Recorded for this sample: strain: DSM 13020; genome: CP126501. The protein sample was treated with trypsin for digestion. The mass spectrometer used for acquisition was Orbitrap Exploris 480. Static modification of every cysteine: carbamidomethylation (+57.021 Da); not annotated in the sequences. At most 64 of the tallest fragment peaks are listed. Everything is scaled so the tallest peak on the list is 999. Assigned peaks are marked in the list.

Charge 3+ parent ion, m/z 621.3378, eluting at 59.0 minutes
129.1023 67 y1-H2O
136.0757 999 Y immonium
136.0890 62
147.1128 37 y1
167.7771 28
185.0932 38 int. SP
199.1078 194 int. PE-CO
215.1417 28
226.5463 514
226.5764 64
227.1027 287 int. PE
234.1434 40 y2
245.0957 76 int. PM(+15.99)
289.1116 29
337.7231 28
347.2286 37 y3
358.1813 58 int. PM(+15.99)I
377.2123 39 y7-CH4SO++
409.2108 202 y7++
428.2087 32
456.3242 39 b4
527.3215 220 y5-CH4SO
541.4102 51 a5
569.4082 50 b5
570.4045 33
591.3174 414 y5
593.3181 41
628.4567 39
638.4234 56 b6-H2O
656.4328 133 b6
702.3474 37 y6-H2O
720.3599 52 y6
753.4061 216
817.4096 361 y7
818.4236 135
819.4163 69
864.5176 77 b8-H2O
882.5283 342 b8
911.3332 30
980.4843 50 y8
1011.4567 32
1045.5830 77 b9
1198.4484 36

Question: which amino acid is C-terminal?
Lysine, written K.

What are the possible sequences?
  KLTIISPEYPEPM(+15.99)ISK	secure, 99%

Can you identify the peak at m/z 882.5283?
The signal at m/z 882.5283 is annotated b8: the first 8 residues (KLTIISPE), charge 1+.

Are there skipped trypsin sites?
The chain stayed uncut after K1, which makes 1.